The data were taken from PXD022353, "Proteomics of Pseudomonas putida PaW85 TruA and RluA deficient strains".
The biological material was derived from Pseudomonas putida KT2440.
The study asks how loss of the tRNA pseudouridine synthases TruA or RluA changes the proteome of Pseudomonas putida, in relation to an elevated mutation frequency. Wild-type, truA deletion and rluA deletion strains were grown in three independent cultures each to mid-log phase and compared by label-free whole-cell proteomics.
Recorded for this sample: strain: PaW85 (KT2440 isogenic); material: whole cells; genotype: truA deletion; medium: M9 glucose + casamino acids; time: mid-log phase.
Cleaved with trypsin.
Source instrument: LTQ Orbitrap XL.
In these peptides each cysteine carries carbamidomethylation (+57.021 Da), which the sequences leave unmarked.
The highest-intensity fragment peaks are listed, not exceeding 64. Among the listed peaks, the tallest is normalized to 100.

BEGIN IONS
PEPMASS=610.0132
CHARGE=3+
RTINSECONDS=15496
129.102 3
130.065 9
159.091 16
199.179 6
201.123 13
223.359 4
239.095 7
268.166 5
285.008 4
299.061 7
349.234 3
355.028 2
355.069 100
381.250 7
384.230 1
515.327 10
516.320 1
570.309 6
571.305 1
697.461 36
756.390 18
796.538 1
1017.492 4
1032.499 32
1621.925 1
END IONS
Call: RNLWWFEVPVALLGK (confidence 90%)
Modifications: none; Formula: C90H134N22O19; Monoisotopic mass: 1827.0196 Da; Precursor error: -1.0 ppm; Intensity explained: 43%; Backbone bonds with an ion: 5 of 14; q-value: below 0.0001; Protein: Uncharacterized protein (PP_4562, Q88EA4); Neutral mass: 1827.018 Da
Marked peaks: [(129.102, "y1-H2O"), (159.091, "imm(W)"), (268.166, "int. PVA"), (349.234, "y7^2"), (381.250, "int. PVAL"), (384.230, "b3"), (570.309, "b4"), (697.461, "y7"), (756.390, "b5"), (796.538, "y8"), (1032.499, "b7")]